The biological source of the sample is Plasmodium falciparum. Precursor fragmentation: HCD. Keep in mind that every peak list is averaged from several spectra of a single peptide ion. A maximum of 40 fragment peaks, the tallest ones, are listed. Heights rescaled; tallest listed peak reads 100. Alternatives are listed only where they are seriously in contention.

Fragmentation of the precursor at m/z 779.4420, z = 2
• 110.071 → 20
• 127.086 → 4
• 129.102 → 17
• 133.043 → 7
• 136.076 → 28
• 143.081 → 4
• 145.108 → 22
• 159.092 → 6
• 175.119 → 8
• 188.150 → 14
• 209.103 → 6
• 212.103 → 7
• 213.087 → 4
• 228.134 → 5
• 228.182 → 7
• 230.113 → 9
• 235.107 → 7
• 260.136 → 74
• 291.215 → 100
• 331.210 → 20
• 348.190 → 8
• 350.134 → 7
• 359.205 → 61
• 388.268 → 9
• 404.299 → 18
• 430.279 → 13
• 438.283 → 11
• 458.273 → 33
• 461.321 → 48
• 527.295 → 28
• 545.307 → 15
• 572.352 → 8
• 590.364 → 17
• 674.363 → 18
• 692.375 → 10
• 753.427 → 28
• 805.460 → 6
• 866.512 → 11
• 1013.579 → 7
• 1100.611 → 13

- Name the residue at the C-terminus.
  K, that is, lysine.

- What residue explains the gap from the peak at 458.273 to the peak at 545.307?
  The spacing of 87.034 matches serine (S), whose residue mass is 87.032.

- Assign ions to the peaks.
  y1 291.215
y2 404.299
y3 461.321
y4 590.364
y5 753.427
y6 866.512
y7 1013.579
y8 1100.611
b1 260.136
b2 359.205
b3 458.273
b4 545.307
b5 692.375
b6 805.460
y4-H2O 572.352
b4-H2O 527.295
b5-H2O 674.363
a2 331.210
a3 430.279
int SF 235.107
int SFI 348.190
int YEG 350.134
Imm-Y 136.076
cleaved tag 145.108

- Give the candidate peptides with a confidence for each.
  [iTRAQ4plex]-DVVSFIYEGIK[iTRAQ4plex] (confident)

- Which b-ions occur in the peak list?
  b1, b2, b3, b4, b5 and b6.

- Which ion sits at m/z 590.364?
  The peak at m/z 590.364 is the ion y4, which here means the last 4 residues (EGIK), charge 1+.